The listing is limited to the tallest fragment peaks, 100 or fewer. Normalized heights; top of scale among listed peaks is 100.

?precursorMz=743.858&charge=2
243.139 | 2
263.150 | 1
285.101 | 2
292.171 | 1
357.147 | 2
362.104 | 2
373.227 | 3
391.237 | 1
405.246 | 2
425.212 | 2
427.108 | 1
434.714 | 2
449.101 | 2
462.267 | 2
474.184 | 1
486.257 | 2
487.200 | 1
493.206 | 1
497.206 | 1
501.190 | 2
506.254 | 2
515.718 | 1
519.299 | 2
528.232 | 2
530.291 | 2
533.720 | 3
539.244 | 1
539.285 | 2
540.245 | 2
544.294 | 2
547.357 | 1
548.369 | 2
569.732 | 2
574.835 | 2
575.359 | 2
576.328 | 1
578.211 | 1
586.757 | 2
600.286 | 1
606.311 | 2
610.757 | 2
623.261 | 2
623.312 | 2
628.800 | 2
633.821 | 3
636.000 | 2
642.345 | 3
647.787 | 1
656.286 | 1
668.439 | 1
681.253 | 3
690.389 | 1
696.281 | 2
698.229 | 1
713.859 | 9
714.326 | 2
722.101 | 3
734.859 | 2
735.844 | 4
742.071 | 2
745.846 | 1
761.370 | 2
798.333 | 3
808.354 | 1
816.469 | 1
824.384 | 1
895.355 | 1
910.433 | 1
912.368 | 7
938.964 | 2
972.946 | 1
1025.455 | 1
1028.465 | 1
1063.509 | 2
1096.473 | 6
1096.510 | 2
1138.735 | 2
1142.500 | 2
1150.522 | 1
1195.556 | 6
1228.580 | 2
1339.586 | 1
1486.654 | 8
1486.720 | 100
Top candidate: KYVAIDEQDSYR
Estimated probability: 90%
PTMs: none | Cleavages seen: 7 of 11 | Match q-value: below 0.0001 | Organism: Brucella abortus | Precursor neutral mass: 1485.701 Da | Order not shown by the fragments: K1-Y2, E7-Q8, S10-R12
Labelled peaks:
y_3 +SYR: 425.212
y_4 +D: 540.245
y_7 +DEQ: 912.368
y_8 +I: 1025.455
y_9 +A: 1096.473
y_10 +V: 1195.556
b_2 +KY: 292.171
b_3 +V: 391.237
b_4 +A: 462.267
b_5 +I: 575.359
b_6 +D: 690.389
y_7-NH3: 895.355
b_3-H2O: 373.227
a_5: 547.357
precursor-H2O++: 734.859
precursor: 1486.720

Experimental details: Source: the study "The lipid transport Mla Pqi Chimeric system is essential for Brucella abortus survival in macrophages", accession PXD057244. The sample comes from Brucella abortus. Recorded for this sample: material: cell lysate; extract: Strep-tag affinity pull-down of MpcA (MagStrep XT beads). Digestion enzyme: trypsin. The measurements were made on timsTOF Pro.